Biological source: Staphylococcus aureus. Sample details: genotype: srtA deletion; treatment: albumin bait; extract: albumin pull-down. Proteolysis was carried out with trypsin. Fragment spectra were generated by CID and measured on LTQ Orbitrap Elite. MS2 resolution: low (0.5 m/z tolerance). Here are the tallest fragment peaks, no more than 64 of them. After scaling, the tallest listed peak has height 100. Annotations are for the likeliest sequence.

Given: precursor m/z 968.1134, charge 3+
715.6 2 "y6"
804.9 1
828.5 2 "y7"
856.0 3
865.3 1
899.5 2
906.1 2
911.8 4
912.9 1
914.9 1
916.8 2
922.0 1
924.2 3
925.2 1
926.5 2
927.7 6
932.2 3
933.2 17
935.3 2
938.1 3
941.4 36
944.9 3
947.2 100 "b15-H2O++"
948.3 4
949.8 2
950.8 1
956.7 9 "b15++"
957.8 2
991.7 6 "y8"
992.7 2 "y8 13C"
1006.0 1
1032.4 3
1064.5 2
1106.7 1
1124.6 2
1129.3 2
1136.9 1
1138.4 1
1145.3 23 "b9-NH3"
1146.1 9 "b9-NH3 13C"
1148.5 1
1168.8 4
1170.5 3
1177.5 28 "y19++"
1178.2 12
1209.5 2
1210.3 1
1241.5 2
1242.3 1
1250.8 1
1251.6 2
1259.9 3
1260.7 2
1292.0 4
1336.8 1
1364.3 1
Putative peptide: C[+57.0215]C[+57.0215]TKPESE[+14.0157]RM[+15.9949]PC[+57.0215]TEDYLSLILNR 30%; alternatively C[+57.0215]C[+57.0215]TKPE[+14.0157]SERM[+15.9949]PC[+57.0215]TEDYLSLILNR 25%; alternatively C[+57.0215]C[+57.0215]TKPESERM[+15.9949]PC[+57.0215]TE[+14.0157]DYLSLILNR 20%; alternatively C[+57.0215]C[+57.0215]TKPESER[+14.0157]M[+15.9949]PC[+57.0215]TEDYLSLILNR 5%
These differ only in where the modification sits.